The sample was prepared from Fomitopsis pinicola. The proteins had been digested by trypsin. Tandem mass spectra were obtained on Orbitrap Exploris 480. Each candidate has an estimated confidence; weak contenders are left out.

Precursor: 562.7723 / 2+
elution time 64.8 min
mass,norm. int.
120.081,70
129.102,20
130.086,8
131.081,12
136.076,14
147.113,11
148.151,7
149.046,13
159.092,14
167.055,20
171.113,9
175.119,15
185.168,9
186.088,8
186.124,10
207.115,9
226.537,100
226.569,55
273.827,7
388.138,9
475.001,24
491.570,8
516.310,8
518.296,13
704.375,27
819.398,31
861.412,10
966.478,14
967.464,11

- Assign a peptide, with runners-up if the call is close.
  ASFDWELTR (0.99)

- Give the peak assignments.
  120.081 imm. F, 819.398 y6, 704.375 y5, 175.119 y1, 159.092 imm. W, 966.478 y7, 518.296 y4, 131.081 a2

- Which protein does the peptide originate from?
  Cytidyltransferase-like domain-containing protein (FOMPIDRAFT_1043061, S8FEG1, Fomitopsis schrenkii), residues 118 to 126.

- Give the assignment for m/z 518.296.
  You are looking at y4 at m/z 518.296, which corresponds to the last 4 residues (ELTR), charge 1+.

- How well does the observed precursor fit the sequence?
  +0.2 ppm, based on a calculated m/z of 562.7722.

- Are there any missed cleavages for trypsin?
  Missed cleavages: none.